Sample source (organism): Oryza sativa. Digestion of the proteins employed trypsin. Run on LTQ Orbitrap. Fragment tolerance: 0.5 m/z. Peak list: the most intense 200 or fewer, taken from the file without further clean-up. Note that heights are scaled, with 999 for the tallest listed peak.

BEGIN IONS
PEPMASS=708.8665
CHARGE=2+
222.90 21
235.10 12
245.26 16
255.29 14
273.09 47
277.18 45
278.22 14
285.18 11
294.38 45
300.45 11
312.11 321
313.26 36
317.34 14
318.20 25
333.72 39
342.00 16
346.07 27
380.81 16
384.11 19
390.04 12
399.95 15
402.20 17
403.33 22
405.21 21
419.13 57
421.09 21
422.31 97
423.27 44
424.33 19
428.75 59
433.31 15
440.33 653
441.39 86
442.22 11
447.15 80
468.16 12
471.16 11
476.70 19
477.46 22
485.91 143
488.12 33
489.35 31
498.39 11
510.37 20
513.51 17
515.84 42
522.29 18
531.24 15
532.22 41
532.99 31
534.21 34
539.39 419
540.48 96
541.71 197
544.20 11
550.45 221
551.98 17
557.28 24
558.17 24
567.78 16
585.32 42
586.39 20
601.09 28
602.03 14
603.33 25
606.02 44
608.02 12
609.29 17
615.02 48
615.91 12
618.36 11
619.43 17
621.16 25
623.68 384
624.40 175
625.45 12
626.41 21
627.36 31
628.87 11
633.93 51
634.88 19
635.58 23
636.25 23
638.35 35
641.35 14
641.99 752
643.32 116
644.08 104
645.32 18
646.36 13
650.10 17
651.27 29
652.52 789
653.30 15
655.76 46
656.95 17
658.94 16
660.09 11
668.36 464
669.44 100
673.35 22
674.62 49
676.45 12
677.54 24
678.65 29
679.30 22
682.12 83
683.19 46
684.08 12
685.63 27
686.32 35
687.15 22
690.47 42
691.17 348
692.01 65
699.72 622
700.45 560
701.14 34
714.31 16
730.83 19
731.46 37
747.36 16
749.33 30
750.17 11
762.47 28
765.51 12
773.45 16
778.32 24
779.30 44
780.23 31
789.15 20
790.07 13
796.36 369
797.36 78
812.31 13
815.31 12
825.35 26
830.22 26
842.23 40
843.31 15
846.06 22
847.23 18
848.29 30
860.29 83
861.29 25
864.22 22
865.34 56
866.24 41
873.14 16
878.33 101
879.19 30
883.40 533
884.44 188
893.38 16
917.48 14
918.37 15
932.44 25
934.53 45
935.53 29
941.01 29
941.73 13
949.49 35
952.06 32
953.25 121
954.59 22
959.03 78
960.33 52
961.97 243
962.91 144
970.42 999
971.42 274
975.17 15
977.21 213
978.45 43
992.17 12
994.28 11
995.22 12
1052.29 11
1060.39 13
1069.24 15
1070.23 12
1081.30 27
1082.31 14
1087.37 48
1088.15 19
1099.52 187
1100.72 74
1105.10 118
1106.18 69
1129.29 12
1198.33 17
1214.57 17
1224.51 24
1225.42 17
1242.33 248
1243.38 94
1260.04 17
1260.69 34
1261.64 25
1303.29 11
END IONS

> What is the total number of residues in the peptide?
The peptide has 12 residues.

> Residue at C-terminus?
Arginine, R.

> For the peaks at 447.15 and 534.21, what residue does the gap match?
The interval measures 87.06 and matches serine (S), residue mass 87.03.

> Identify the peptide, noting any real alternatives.
IGFESSQEVQHR, high

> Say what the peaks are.
312.11 = y2+ | 318.20 = b3+ | 440.33 = y3+ | 441.39 = y3+ iso1 | 447.15 = b4+ | 485.91 = y8++ | 534.21 = b5+ | 539.39 = y4+ | 540.48 = y4+ iso1 | 550.45 = y9++ | 603.33 = b6-H2O+ | 621.16 = b6+ | 623.68 = y10++ | 643.32 = y11-H2O++ | 651.27 = y5-NH3+ | 652.52 = y11++ | 668.36 = y5+ | 669.44 = y5+ iso1 | 699.72 = precursor-H2O++ | 749.33 = b7+ | 750.17 = b7+ iso1 | 778.32 = y6-H2O+ | 779.30 = y6-NH3+ | 796.36 = y6+ | 797.36 = y6+ iso1 | 860.29 = b8-H2O+ | 865.34 = y7-H2O+ | 878.33 = b8+ | 879.19 = b8+ iso1 | 883.40 = y7+ | 884.44 = y7+ iso1 | 970.42 = y8+ | 971.42 = y8+ iso1 | 1087.37 = b10-H2O+ | 1099.52 = y9+ | 1224.51 = b11-H2O+ | 1225.42 = b11-H2O+ iso1

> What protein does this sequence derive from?
Small ribosomal subunit protein uS10 (RPS20, P35686), residues 17 to 28.

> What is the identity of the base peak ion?
m/z 970.42 is identified as y8+, representing the last 8 residues (SSQEVQHR), charge 1+.